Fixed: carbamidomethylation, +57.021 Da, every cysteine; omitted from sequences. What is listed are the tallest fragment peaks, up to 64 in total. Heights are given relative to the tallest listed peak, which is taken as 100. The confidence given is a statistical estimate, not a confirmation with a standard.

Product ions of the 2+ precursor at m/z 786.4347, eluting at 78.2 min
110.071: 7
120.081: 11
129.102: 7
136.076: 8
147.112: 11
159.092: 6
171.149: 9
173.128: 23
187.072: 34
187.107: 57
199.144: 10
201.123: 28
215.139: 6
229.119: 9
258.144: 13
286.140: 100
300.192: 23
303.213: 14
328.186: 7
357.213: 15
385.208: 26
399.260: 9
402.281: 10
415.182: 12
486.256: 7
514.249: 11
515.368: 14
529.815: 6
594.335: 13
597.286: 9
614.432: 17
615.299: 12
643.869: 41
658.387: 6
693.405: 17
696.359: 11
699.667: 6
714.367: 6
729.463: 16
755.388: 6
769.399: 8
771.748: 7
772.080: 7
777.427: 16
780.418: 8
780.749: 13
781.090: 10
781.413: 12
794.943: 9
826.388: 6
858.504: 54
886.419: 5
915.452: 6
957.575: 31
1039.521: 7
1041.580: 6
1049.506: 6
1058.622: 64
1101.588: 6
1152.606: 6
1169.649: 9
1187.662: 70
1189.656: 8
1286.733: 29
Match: GEVVETVEDVIVRK
Conf.: almost certain, 99%
Chemical formula: C68H118N18O24 | Intensity explained: 73% | Backbone bonds with an ion: 12 of 13 | Protein: Bromodomain-containing protein 8 (BRD8, Q9H0E9) | Location: 86-99 | Protein's organism: Homo sapiens | Neutral mass: 1570.855 Da | Residues whose order the peaks leave open: G1-E2
Fragment annotation:
286.140: b3
1187.662: y10
1058.622: y9
858.504: y7
643.869: y11++
187.072: b2
957.575: y8
1286.733: y11
201.123: internal TV
385.208: b4
173.128: internal TV-CO
693.405: y12++
614.432: y5
729.463: y6
777.427: precursor-H2O++
357.213: a4
303.213: y2
515.368: y4
594.335: y10++
258.144: a3
615.299: b6
514.249: b5
696.359: b7-H2O
147.112: y1
402.281: y3
199.144: internal VV
171.149: internal VV-CO
229.119: internal EV
1169.649: y10-H2O
597.286: b6-H2O
486.256: a5
129.102: y1-H2O
328.186: internal EVV
529.815: y9++
714.367: b7

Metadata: Sample: Homo sapiens. Sample details: strain: U2OS; treatment: untreated; time: 0 h; extract: His10-SUMO-2 conjugate purification (denaturing). Protein digestion was performed with trypsin. Fragmentation was done with HCD.